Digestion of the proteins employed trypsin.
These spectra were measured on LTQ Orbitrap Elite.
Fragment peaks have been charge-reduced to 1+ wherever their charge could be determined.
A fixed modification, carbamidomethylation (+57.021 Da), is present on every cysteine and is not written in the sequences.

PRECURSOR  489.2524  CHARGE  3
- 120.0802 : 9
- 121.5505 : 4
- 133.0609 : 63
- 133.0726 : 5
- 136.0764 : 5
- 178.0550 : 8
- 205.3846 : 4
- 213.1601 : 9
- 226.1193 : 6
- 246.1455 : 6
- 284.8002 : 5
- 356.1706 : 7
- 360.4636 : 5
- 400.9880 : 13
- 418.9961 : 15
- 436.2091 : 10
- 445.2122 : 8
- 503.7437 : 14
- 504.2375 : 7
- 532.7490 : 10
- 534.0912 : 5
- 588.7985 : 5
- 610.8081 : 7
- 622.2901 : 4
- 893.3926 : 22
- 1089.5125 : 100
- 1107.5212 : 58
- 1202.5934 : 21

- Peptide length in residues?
  It has 13 residues.

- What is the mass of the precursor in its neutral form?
  The expression (m/z − 1.00728) × 3 evaluates to 1464.735 Da.

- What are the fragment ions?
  [(133.06, "y1"), (246.15, "y2"), (356.17, "b3"), (893.39, "b8"), (503.74, "b9++"), (1107.52, "b10"), (610.81, "b11++"), (1089.51, "b10-H2O"), (1202.59, "b11-H2O"), (120.08, "imm(F)")]

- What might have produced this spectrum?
  FAHIDGDHLTLLN
Match confidence: confident

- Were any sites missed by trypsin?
  Missed cleavages: none.